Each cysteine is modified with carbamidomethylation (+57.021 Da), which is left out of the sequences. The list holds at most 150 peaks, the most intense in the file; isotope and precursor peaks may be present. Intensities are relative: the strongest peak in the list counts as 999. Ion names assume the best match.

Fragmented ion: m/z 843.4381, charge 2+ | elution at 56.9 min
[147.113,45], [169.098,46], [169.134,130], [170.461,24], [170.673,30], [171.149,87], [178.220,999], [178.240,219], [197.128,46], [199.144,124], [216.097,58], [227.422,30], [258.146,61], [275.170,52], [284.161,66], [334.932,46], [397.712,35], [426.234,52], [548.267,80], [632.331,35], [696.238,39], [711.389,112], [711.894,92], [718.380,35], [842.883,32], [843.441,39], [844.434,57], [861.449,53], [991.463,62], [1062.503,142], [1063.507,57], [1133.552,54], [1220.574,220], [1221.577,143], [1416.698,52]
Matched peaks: 147.11 = y1; 275.17 = y2; 548.27 = y5; 991.46 = y9; 1062.50 = y10; 1133.55 = y11; 1220.57 = y12; 1416.70 = y14; 199.14 = b2; 258.15 = y2-17; 171.15 = a2; 843.44 = p^2+; 284.16 = int. PVS; 426.23 = int. PVSAA; 1063.51 = y10 isotope; 1221.58 = y12 isotope
Top hit: VVAPVSAASQLDASDQK, probability 99%
Elemental formula: C71H120N20O27 | Calculated monoisotopic mass: 1684.8632 Da | Intensity explained: 39% | Bond coverage: 9 of 16 | Precursor neutral mass: 1684.862 Da | Specificity: one end was not made by the enzyme

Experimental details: Biological source: Arabidopsis thaliana. Sample conditions: strain: Col-0; method: IP-MS, 140 min gradient, Orbitrap. Proteolytic enzyme: trypsin. The fragments were produced by HCD.